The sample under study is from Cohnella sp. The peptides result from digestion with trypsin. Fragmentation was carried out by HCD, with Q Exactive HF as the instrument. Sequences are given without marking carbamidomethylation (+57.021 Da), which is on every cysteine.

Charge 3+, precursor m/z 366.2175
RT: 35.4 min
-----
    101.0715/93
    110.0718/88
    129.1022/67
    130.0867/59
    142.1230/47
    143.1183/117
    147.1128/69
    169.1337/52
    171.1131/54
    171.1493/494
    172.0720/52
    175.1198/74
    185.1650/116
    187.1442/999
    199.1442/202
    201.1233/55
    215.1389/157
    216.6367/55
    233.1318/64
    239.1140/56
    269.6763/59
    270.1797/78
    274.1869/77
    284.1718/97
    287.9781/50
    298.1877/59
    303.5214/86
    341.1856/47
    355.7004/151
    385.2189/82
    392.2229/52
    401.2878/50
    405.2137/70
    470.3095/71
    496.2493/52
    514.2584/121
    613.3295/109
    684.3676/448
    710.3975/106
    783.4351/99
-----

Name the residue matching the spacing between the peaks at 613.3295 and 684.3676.
The step is 71.0381; alanine (A) has residue mass 71.0371 and matches it.

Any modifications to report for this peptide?
None.

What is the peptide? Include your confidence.
  TIVVAVETHK (confidence 0.99)

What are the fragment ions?
Imm-H: 110.0718
y1-18: 129.1022
y1-17: 130.0867
internal VA-28: 143.1183
y1: 147.1128
internal VA: 171.1131
internal VV-28: 171.1493
a2: 187.1442
internal VV: 199.1442
b2: 215.1389
internal TH: 239.1140
internal VVA: 270.1797
y2: 284.1718
y3: 385.2189
y7^2: 392.2229
y4-18: 496.2493
y4: 514.2584
y5: 613.3295
y6: 684.3676
y7: 783.4351